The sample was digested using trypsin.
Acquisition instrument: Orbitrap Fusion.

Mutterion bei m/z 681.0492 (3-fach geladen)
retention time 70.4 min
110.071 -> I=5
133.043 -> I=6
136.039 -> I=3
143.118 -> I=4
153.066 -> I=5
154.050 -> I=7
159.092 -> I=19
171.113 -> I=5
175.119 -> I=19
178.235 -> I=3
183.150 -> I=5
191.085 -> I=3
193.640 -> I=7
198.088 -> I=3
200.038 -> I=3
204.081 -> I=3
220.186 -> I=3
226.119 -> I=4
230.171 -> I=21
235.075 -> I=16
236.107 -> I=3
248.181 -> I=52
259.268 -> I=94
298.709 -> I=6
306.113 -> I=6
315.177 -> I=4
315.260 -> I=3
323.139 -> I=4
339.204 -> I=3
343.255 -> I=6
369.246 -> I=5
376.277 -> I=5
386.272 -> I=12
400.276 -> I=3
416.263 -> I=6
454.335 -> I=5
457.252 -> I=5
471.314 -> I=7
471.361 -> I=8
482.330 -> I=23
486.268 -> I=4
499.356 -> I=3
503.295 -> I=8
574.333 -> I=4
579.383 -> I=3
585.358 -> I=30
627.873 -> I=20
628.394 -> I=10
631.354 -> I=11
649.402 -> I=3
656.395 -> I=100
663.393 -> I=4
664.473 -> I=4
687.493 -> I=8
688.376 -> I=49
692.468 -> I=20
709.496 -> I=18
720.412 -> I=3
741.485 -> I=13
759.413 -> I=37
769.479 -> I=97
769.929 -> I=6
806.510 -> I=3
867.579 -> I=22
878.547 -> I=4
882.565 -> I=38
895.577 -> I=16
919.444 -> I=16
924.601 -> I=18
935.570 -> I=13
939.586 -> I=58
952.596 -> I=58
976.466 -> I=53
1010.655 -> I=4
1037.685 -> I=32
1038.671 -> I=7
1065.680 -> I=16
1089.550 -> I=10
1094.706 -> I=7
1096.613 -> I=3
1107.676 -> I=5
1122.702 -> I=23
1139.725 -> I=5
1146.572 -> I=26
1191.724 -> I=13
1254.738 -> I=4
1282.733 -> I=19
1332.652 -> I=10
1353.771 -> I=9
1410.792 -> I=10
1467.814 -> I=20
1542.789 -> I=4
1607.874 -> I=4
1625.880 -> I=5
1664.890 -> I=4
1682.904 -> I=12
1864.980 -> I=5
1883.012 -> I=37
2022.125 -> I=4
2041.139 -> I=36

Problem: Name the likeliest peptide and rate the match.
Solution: [TMT6plex]-RIPIWGLGC[Carbamidomethyl]AGGASGLAR
Confidence: almost certain, 99%

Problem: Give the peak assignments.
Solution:
b(6)	952.596
y(11)	976.466
y(8)	688.376
y(9)	759.413
p	2041.139
a(7)	1037.685
y(13)	1146.572
b(2)-NH3	482.330
b(8)	1122.702
a(5)	867.579
tag ion	230.171
b(4)-NH3	692.468
b(12)	1467.814
W immonium	159.092
b(9)	1282.733
y(1)	175.119
b(4)	709.496
a(6)	924.601
y(10)	919.444
b(5)	895.577
b(7)	1065.680
b(6)-NH3	935.570
b(15)	1682.904
b(1)	386.272
y(7)	631.354
y(14)	1332.652
b(11)	1410.792
y(12)	1089.550
b(10)	1353.771
y(5)	503.295
a(2)	471.361
a(8)	1094.706
b(1)++	193.640
b(13)++	769.929
C(cam) immonium	133.043
b(3)++	298.709
y(4)	416.263
b(14)	1625.880
y(16)	1542.789
y(6)	574.333
b(14)-H2O	1607.874
b(5)-NH3	878.547
b(15)-H2O	1664.890
a(9)	1254.738
y(5)-NH3	486.268
b(3)-NH3	579.383
b(2)	499.356

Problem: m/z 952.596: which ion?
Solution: The ion b(6) gives the peak at m/z 952.596; it corresponds to the first 6 residues (RIPIWG), charge 1+.